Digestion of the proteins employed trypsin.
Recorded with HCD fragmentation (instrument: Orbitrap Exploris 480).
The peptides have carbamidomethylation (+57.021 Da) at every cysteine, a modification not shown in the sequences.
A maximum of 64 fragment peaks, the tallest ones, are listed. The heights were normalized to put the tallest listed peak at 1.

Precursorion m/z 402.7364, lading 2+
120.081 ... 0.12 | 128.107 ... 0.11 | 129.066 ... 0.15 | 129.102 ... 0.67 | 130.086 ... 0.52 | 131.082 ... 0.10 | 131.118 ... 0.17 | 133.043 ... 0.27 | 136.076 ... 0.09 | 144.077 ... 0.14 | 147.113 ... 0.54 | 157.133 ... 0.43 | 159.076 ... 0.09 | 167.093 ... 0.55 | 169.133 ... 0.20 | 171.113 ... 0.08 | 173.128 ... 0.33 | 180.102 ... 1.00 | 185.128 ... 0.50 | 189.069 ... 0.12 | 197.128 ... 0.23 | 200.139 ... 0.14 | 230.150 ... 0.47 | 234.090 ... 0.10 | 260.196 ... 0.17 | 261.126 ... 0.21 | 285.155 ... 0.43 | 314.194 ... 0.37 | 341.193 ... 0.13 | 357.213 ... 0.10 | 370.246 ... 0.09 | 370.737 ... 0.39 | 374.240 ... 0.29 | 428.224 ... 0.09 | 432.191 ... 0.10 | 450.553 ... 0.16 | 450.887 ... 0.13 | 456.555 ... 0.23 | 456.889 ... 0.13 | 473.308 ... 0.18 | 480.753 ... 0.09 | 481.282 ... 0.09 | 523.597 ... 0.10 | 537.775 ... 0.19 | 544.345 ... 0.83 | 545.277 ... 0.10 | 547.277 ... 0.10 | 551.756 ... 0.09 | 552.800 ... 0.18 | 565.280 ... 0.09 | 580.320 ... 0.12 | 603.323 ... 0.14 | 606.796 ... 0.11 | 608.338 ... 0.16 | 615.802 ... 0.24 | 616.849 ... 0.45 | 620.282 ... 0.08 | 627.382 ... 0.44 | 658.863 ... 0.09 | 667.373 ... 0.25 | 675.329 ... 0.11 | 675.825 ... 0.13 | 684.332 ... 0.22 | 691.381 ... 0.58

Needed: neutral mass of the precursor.
Neutral mass = 2 × (m/z − 1.00728) = 803.458 Da.

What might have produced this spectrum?
LM[+15.9949]AVNIK
Confidence: high, 99%

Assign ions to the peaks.
- y1, 147.113
- y2, 260.196
- y3, 374.240
- y4, 473.308
- y5, 544.345
- y6, 691.381
- b2, 261.126
- b5, 545.277
- y1-H2O, 129.102
- y1-NH3, 130.086
- y3-NH3, 357.213
- y6-CH4SO, 627.382
- b2-CH4SO, 197.128
- prec-CH4SO++, 370.737
- int. AVN, 285.155
- int. M[+15.9949]AVN, 432.191

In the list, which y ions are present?
y1, y2, y3, y4, y5 and y6.